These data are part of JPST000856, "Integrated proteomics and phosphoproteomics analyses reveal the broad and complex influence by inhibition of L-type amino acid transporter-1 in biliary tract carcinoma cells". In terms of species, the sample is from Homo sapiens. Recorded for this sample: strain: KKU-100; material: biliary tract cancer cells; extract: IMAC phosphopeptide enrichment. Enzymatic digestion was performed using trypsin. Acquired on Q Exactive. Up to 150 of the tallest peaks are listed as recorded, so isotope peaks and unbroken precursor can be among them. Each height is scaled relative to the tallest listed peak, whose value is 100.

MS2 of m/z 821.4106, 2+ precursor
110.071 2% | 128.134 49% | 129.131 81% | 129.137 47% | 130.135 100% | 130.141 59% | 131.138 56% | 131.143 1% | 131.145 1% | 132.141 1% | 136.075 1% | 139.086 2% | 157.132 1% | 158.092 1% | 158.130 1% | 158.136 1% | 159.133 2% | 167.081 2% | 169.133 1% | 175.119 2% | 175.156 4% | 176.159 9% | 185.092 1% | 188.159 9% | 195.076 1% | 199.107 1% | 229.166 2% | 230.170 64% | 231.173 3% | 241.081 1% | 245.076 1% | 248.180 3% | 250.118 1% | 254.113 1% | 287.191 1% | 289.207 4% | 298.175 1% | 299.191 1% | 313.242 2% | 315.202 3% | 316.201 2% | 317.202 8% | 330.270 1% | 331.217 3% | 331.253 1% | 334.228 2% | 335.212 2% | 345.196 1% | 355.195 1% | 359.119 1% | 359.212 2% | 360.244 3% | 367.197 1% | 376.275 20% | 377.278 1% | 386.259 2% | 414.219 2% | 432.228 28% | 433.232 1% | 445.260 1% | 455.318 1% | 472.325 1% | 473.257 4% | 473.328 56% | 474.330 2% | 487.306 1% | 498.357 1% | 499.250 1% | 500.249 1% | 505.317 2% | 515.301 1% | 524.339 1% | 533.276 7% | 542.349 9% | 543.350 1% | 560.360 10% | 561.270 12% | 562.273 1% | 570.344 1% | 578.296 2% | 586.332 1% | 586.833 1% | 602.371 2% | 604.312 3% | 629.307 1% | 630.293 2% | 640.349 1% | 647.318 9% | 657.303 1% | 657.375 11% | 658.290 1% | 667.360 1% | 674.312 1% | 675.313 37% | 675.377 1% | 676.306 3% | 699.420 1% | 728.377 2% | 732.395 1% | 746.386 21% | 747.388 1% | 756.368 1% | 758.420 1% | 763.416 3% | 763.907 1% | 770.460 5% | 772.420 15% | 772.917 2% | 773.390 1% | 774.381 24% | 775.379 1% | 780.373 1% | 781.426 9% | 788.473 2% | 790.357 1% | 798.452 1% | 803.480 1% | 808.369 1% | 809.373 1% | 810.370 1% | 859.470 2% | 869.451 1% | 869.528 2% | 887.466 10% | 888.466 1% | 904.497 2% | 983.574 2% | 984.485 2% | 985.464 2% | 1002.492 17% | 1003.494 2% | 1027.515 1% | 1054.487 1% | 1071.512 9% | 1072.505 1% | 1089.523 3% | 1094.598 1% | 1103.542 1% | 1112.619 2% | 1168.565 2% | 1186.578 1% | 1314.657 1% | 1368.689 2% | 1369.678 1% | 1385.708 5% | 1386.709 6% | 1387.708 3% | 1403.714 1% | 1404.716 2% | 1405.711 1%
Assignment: [+229.1629]-SDENVLDS[+79.9663]PK[+229.1629]
Confidence: 0.99
Mods: a TMT 6/10/11-plex tag on the N-terminus, phosphorylation on S8 and a TMT 6/10/11-plex tag on K10; Chemical formula: C61[13C]8H115N14[15N]2O27P; Cleavages seen: 9 of 9; Protein: Bridge-like lipid transfer protein family member 1 (BLTP1, Q2LD37); Location: 1348-1357
What each peak is:
128.134: reporter
129.131: reporter
129.137: reporter
130.135: reporter
130.141: reporter
131.138: reporter
131.143: reporter
131.145: reporter
132.141: reporter iso1
230.170: whole tag
231.173: whole tag iso1
245.076: int DE
289.207: a1
317.202: b1
359.119: int DEN
376.275: y1
377.278: y1 iso1
414.219: b2-H2O
432.228: b2
433.232: b2 iso1
455.318: y2-H2O
473.328: y2
474.330: y2 iso1
533.276: a3
542.349: y3-H3PO4
543.350: y3-H3PO4 iso1
561.270: b3
562.273: b3 iso1
647.318: a4
657.303: b4-H2O
657.375: y4-H3PO4
658.290: b4-NH3
675.313: b4
746.386: a5
747.388: a5 iso1
756.368: b5-H2O
770.460: y5-H3PO4
772.420: precursor-H3PO4²⁺
772.917: precursor-H3PO4²⁺ iso1
774.381: b5
775.379: b5 iso1
859.470: a6
869.451: b6-H2O
869.528: y6-H3PO4
887.466: b6
888.466: b6 iso1
983.574: y7-H3PO4
984.485: b7-H2O
985.464: b7-NH3
1002.492: b7
1003.494: b7 iso1
1071.512: b8-H3PO4
1112.619: y8-H3PO4
1168.565: b9-H3PO4